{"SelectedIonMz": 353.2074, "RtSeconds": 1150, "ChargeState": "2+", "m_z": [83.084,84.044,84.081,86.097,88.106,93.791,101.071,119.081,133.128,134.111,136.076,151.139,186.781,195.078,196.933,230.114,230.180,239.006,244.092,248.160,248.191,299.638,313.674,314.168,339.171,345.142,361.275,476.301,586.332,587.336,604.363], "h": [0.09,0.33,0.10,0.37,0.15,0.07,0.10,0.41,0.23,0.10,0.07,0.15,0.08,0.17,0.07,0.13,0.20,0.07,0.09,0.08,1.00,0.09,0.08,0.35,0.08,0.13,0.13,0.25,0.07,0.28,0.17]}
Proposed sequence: GATDLPK(+4) (almost certain)
Theoretical neutral mass: 704.4007 Da | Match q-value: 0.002 | Source protein: Tubulinyl-Tyr carboxypeptidase 1 (VASH1, Q7L8A9) | Protein's organism: Homo sapiens | Observed mass: 704.400 Da
Labelled peaks:
86.097 immonium L/I
101.071 a2
133.128 y1-H2O
134.111 y1-NH3
151.139 y1
230.114 b3
230.180 y2-H2O
248.191 y2
345.142 b4
361.275 y3
476.301 y4

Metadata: Source species: Homo sapiens. Sample details: strain: HAP1; material: cells; dose: 5 µM; time: 4 hours; extract: diGly (ubiquitin remnant) peptide enrichment. The proteins underwent trypsin digestion. The instrument in this experiment was Q Exactive Plus; ions were fragmented by HCD.